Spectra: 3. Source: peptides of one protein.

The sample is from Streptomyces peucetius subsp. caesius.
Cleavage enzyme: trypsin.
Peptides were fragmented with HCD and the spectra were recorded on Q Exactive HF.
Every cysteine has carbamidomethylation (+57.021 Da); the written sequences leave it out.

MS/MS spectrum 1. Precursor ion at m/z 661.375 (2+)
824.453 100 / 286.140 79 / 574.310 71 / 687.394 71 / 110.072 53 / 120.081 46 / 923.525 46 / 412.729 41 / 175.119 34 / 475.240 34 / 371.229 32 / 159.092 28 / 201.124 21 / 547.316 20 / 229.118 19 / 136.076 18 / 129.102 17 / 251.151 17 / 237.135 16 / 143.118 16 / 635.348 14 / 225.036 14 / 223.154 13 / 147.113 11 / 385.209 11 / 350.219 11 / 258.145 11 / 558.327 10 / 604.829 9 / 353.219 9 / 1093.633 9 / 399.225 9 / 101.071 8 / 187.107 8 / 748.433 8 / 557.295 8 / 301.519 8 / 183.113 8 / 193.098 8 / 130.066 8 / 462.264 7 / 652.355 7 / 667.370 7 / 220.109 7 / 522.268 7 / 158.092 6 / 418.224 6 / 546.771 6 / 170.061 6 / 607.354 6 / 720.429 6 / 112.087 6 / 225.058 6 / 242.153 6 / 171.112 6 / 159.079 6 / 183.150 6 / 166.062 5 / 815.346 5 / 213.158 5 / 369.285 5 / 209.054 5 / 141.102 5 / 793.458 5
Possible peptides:
1. IDGLVHLVGGWR | firm
Marked peaks:
- y1, 175.119
- y3, 418.224
- y4, 475.240
- y5, 574.310
- y6, 687.394
- y7, 824.453
- y7²⁺, 412.729
- y8, 923.525
- y8²⁺, 462.264
- y10, 1093.633
- y10²⁺, 547.316
- y11²⁺, 604.829
- b2, 229.118
- b3, 286.140
- b4, 399.225
- b6, 635.348
- b7, 748.433
- y1-NH3, 158.092
- a2, 201.124
- a3, 258.145
- a4, 371.229
- a6, 607.354
- int(GL-CO), 143.118
- int(GL), 171.112
- int(LV), 213.158
- int(HL-CO), 223.154
- int(VH), 237.135
- int(HL), 251.151
- int(LVH), 350.219
- int(DGLV), 385.209
- imm H, 110.072
- imm R-NH3, 112.087
- imm W, 159.092

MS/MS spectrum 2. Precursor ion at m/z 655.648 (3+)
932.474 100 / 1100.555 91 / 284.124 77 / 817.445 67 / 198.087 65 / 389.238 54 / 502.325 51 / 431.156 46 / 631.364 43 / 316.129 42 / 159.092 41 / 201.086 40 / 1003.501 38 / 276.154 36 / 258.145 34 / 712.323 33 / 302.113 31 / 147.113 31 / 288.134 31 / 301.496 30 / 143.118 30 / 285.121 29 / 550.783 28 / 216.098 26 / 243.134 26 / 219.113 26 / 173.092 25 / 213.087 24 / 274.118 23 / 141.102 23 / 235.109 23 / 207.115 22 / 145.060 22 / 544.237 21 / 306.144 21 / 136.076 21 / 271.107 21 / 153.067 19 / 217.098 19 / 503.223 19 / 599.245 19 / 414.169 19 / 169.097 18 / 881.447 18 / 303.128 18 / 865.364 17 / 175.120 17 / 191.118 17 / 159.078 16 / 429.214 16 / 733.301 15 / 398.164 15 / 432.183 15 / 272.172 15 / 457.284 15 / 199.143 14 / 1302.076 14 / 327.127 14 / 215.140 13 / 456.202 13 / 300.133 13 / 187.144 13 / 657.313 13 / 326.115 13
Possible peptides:
1. GSASFAETNPADWELLEK | firm
Marked peaks:
- y1, 147.113
- y2, 276.154
- y3, 389.238
- y4, 502.325
- y5, 631.364
- y6, 817.445
- y7, 932.474
- y8, 1003.501
- y9, 1100.555
- y9²⁺, 550.783
- b2, 145.060
- b3, 216.098
- b4, 303.128
- b9, 865.364
- y2-H2O, 258.145
- b3-H2O, 198.087
- b4-H2O, 285.121
- b5-H2O, 432.183
- b6-H2O, 503.223
- b8-H2O, 733.301
- int(PA-CO), 141.102
- int(SA), 159.078
- int(PA), 169.097
- int(AE-CO), 173.092
- int(FA-CO), 191.118
- int(AE), 201.086
- int(EL-CO), 215.140
- int(SF-H2O), 217.098
- int(FA), 219.113
- int(SF), 235.109
- int(EL), 243.134
- int(DW-CO), 274.118
- int(PAD), 284.124
- int(WE-CO), 288.134
- int(DW), 302.113
- int(ASF), 306.144
- int(WE), 316.129
- int(NPAD), 398.164
- int(WEL), 429.214
- int(DWE), 431.156
- int(DWEL), 544.237
- int(PADWE), 599.245
- int(PADWEL), 712.323
- imm W, 159.092

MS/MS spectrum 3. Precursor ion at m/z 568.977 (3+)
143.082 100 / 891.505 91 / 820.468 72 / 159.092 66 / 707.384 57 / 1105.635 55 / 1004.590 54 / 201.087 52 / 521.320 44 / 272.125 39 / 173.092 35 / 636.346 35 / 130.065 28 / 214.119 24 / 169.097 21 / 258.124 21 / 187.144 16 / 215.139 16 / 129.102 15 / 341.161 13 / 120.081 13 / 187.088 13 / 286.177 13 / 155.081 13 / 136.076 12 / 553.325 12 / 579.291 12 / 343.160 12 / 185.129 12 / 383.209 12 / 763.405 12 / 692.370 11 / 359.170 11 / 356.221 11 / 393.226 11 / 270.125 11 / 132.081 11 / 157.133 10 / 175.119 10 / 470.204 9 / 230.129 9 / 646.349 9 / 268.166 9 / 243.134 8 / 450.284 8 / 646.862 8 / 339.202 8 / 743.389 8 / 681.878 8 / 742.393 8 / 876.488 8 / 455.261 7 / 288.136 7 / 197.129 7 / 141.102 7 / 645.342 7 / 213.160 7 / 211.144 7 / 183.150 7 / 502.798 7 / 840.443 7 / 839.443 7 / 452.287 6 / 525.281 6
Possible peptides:
1. AAAEAWTLALADAFRK | firm
Marked peaks:
- y3, 450.284
- y4, 521.320
- y5, 636.346
- y6, 707.384
- y7, 820.468
- y8, 891.505
- y9, 1004.590
- y9²⁺, 502.798
- y10, 1105.635
- y10²⁺, 553.325
- y12²⁺, 681.878
- b2, 143.082
- b3, 214.119
- b4, 343.160
- y1-H2O, 129.102
- int(LA-CO), 157.133
- int(AE-CO), 173.092
- int(LA), 185.129
- int(TL-CO), 187.144
- int(TL-H2O), 197.129
- int(AE), 201.087
- int(TL), 215.139
- int(AW-CO), 230.129
- int(AW), 258.124
- int(TLA-H2O), 268.166
- int(WT-H2O), 270.125
- int(AAE), 272.125
- int(TLA), 286.177
- int(WT), 288.136
- int(AWT-H2O), 341.161
- int(AWT), 359.170
- imm F, 120.081
- imm W, 159.092

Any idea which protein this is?
SDR family NAD(P)-dependent oxidoreductase (OGH68_04265, A0ABY6I1P9).

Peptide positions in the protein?
IDGLVHLVGGWR (91-102), GSASFAETNPADWELLEK (103-120), AAAEAWTLALADAFRK (168-183).

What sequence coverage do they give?
Residues covered: 46; residues in the protein: 251; coverage: 18%.